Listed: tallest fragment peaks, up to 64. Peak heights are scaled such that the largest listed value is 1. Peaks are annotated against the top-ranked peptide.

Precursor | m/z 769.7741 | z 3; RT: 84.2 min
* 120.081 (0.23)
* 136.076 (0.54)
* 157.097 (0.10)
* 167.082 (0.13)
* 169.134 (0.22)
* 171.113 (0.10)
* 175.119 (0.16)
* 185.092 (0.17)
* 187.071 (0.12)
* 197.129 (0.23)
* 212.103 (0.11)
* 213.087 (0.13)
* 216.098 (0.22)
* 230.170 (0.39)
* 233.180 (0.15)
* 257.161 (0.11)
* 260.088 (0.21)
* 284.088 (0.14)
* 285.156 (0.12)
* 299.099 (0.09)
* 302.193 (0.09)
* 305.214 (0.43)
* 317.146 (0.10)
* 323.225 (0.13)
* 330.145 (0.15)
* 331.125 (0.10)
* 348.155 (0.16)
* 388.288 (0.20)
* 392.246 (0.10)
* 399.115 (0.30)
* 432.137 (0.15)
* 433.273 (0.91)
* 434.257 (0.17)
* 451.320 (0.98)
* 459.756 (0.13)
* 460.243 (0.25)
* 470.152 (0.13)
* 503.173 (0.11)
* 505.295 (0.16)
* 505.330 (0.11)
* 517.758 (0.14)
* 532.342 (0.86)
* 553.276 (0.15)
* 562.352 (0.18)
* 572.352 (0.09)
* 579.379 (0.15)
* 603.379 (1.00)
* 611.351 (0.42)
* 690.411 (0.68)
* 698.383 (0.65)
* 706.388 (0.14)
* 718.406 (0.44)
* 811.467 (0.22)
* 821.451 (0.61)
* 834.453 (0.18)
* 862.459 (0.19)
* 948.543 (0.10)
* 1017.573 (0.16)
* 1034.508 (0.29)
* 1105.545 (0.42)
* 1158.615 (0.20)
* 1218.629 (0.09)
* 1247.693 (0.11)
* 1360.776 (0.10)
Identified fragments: 451.320 -> y1 +K[TMTpro]; 948.543 -> y5; 1247.693 -> y8 +GIE; 1360.776 -> y9 +L; 434.257 -> b1 +[TMTpro]-E; 505.295 -> b2 +A; 834.453 -> b5 +VTE; 562.352 -> y2-H2O; 305.214 -> cleaved tag
Potential peptides:
1) [TMTpro]-EAVTEILGIEPDREK[TMTpro] [90%]
Error: +1.1 ppm | Backbone bonds with an ion: 7 of 14 | Neutral mass: 2306.300 Da

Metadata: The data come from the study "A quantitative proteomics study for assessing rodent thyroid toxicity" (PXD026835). The sample analysed here came from Rattus norvegicus. Sample conditions: strain: Wistar (RjHan:WI), male; material: liver; fraction: 2. enzyme=trypsin. Precursors were fragmented using HCD; instrument: Q Exactive HF.